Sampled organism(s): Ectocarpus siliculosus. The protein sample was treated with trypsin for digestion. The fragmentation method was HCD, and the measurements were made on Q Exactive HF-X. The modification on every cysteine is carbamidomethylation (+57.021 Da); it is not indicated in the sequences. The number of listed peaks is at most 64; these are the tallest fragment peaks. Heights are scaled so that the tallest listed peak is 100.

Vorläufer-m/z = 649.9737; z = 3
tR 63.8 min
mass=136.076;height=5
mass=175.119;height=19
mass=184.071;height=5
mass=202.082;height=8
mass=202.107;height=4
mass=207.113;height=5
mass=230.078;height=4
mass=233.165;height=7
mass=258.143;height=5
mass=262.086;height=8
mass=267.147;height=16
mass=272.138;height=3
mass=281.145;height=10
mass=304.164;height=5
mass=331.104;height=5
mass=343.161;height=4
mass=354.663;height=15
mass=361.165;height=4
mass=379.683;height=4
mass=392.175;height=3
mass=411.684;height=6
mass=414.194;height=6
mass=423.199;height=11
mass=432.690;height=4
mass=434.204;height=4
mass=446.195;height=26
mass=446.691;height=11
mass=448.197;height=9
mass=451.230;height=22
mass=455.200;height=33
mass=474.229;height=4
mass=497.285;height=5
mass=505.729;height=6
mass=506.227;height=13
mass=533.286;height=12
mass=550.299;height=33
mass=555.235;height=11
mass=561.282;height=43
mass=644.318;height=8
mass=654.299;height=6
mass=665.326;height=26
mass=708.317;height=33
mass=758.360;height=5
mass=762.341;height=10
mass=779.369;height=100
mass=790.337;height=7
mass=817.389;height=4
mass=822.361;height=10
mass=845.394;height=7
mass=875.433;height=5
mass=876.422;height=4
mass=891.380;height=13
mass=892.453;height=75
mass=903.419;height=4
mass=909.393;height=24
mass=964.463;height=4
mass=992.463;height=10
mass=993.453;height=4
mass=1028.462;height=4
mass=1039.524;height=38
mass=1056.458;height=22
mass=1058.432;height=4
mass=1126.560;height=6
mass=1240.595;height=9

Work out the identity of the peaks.
y1 175.119, y2 304.164, y3 451.230, y4 550.299, y5 665.326, y6 779.369, y7 892.453, y8 1039.524, y9 1126.560, y10 1240.595, b3 361.165, b4 448.197, b5 561.282, b5(2+) 281.145, b6 708.317, b6(2+) 354.663, b7 822.361, b7(2+) 411.684, b8 909.393, b8(2+) 455.200, b9 1056.458, y3-NH3 434.204, y6-NH3 762.341, y7-NH3 875.433, b5-CH4SO 497.285, b5-H2O(2+) 272.138, b6-CH4SO 644.318, b7-CH4SO 758.360, b8-CH4SO 845.394, b8-H2O 891.380, b8-H2O(2+) 446.195, b8-NH3(2+) 446.691, b9-CH4SO 992.463, a5 533.286, a9 1028.462, int. NS-H2O 184.071, int. NS 202.082, int. ND 230.078, int. M(+15.99)N 262.086, int. IND 343.161

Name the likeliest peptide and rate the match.
RGM(+15.99)SIM(+15.99)NSFINDVFER - near certain

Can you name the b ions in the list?
b3, b4, b5, b6, b7, b8 and b9.